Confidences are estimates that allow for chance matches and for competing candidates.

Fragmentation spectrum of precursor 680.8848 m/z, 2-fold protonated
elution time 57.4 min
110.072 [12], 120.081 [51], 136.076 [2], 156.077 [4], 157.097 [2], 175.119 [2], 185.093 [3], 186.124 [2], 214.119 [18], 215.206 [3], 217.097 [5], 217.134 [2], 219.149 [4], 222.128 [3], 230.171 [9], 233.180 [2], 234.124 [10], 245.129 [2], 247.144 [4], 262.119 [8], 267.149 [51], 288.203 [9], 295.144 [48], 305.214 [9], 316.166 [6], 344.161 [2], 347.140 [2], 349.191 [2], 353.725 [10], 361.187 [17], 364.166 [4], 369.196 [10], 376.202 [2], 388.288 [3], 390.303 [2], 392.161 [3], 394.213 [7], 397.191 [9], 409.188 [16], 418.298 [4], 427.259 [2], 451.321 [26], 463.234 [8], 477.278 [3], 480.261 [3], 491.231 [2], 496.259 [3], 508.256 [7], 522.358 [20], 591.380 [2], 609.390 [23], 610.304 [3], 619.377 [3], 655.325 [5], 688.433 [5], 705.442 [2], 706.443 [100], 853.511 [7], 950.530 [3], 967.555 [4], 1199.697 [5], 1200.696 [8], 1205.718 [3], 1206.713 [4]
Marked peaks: 451.321 = y1 +K(tmtpro); 522.358 = y2 +A; 609.390 = y3 +S; 706.443 = y4 +P; 353.725 = y4²⁺; 853.511 = y5 +F; 427.259 = y5²⁺; 967.555 = y6 +N; 295.144 = b2 +FF; 394.213 = b3 +V; 508.256 = b4 +N; 655.325 = b5 +F; 591.380 = y3-H2O; 688.433 = y4-H2O; 950.530 = y6-NH3; 376.202 = b3-H2O; 491.231 = b4-NH3; 267.149 = a2; 480.261 = a4; 157.097 = internal PS-CO; 185.093 = internal PS; 186.124 = internal VN-CO; 214.119 = internal VN; 217.134 = internal FP-CO; 219.149 = internal FV-CO; 234.124 = internal NF-CO; 245.129 = internal FP; 247.144 = internal FV; 262.119 = internal NF; 361.187 = internal FVN; 120.081 = immonium F; 305.214 = tag ion
First choice: FFVNFPSAK(tmtpro) (99%)
Molecular formula: C61[13C]7H98N12[15N]2O15
Calculated monoisotopic mass: 1359.7512 Da
Error: +2.9 ppm
Explained intensity: 75%
Bonds covered: 7 of 8
Protein match: Cytoglobin (CYGB, Q8WWM9)
Residues: 49-57
Species: Homo sapiens
Precursor neutral mass: 1359.755 Da
Stretches of unproven order: none

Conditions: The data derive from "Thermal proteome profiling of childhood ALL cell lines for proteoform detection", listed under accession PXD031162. Sample: Homo sapiens. Cells heated 3 min at 8 temperatures (41–63 °C), freeze-thaw lysis, soluble fraction digested with Lys-C/trypsin, TMTpro 16-plex labeled (two cell lines per set), HiRIEF fractionation (pI 3-10), nanoLC C18 on Q Exactive HF, DDA top5 HCD. Conditions of this sample: material: cells; health: childhood B cell precursor acute lymphoblastic leukemia; extract: soluble protein after heat treatment; fraction: 55. The proteins underwent trypsin digestion. Precursors were fragmented using HCD; instrument: Q Exactive HF.